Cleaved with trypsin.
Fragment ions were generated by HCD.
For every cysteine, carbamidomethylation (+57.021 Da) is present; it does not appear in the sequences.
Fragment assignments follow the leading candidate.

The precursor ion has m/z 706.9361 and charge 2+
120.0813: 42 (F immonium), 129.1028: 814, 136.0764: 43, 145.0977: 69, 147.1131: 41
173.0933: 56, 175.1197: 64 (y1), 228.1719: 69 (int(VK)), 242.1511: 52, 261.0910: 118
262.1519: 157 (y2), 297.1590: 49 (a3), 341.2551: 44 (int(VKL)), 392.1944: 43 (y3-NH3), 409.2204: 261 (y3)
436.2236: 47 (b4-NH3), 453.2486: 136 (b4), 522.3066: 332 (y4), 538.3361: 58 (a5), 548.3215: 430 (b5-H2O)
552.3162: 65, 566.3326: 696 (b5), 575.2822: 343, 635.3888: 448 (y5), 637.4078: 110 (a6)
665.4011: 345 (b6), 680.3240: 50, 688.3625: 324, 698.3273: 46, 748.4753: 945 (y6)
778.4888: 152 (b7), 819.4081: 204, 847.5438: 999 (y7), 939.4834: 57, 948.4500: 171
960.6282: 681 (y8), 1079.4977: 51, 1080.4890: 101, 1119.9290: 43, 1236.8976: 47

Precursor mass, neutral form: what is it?
Neutral mass = 2 × (m/z − 1.00728) = 1411.858 Da.

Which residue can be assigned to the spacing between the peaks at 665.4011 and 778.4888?
Measured gap 113.0877 versus residue mass 113.0841: a match to leucine or isoleucine (L/I).

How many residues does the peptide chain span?
Peptide length = 12 residues.

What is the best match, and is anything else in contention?
[Gln->pyro-Glu]-QNVKLVIILFSR - 0.99